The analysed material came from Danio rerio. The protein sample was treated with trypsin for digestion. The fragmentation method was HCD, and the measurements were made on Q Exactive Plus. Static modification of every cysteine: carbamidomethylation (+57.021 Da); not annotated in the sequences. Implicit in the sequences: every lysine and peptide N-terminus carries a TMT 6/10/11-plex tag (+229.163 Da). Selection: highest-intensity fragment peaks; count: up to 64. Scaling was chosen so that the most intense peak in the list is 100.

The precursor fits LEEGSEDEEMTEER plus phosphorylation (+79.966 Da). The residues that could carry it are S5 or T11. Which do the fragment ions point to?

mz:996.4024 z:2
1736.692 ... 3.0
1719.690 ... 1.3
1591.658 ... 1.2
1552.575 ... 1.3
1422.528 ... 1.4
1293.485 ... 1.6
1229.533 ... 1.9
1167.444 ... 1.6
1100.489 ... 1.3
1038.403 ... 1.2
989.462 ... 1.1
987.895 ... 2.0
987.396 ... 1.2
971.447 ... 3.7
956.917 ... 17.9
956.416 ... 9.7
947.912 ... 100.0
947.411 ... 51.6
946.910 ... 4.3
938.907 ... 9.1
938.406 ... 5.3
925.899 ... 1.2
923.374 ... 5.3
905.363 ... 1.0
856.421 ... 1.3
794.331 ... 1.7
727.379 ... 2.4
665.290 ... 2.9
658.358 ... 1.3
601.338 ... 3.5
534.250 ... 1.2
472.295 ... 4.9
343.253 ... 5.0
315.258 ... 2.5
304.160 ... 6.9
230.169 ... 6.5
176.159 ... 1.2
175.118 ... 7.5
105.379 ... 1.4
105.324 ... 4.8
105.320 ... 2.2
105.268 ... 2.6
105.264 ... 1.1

S5 is the site: LEEGS[+79.9663]EDEEMTEER. Localization to S5 is in line with y5 at 665.290, y6 at 794.331 and y7 at 923.374; localization to T11 is not.

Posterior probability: 0.99
What each peak is: 175.118: y1 | 304.160: y2 | 534.250: y4 | 665.290: y5 | 794.331: y6 | 923.374: y7 | 1038.403: y8 | 1167.444: y9 | 343.253: b1 | 472.295: b2 | 601.338: b3 | 658.358: b4 | 905.363: y7-H2O | 1293.485: y11-H3PO4 | 1422.528: y12-H3PO4 | 727.379: b5-H3PO4 | 856.421: b6-H3PO4 | 971.447: b7-H3PO4 | 1100.489: b8-H3PO4 | 1229.533: b9-H3PO4 | 1719.690: b13-H3PO4 | 315.258: a1 | 947.411: prec-H3PO4 2+ | 987.396: prec-H2O 2+ | 987.895: prec-NH3 2+ | 230.169: tag ion | 947.912: prec-H3PO4 2+ 13C